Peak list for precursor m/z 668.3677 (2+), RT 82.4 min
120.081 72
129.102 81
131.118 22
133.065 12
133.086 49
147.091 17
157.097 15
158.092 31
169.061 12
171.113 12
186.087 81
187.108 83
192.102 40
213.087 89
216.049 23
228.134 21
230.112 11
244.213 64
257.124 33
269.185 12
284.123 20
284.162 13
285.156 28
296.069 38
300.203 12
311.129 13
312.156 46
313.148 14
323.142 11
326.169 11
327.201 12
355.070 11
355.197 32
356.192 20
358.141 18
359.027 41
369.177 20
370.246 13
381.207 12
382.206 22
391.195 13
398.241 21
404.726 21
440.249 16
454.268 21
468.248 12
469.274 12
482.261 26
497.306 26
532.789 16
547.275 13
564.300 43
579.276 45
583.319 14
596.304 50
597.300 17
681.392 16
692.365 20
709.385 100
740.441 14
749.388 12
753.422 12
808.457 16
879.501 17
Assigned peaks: y1-17 (158.092), b2 (213.087), ANA internal (257.124), a3 (284.162), GLN internal (285.156), b3 (312.156), NLV internal (327.201), VANA internal (356.192), b4 (369.177), GLNL internal (398.241), a5 (454.268), b5 (482.261), b6-17 (579.276), b6 (596.304), a7 (681.392), b7-17 (692.365), b7 (709.385), y7 (740.441), b8 (808.457), b9 (879.501)
Shortlist:
1) PDVGLNLVANAPR, strong, 90%
Chemical formula: C58H98N18O18 | Error: -7.3 ppm | Explained intensity: 36% | Backbone bonds with an ion: 8 of 12 | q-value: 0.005 | Observed mass: 1334.721 Da | Specificity: one end was not made by the enzyme | Residues the ladder does not order: P1-D2, N10-R13

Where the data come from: The study examines the function and protein binding partners of the bacterial sulfonolipid IOR-1A, an inhibitor of rosette formation in the choanoflagellate Salpingoeca rosetta. Synthetic photoaffinity IOR probes were applied to live cells or lysates of S. rosetta and of the bacteria Algoriphagus machipongonensis and Echinicola pacifica. After UV crosslinking, probe-bound proteins were enriched and identified by chemical proteomics. The proteins were cleaved with trypsin.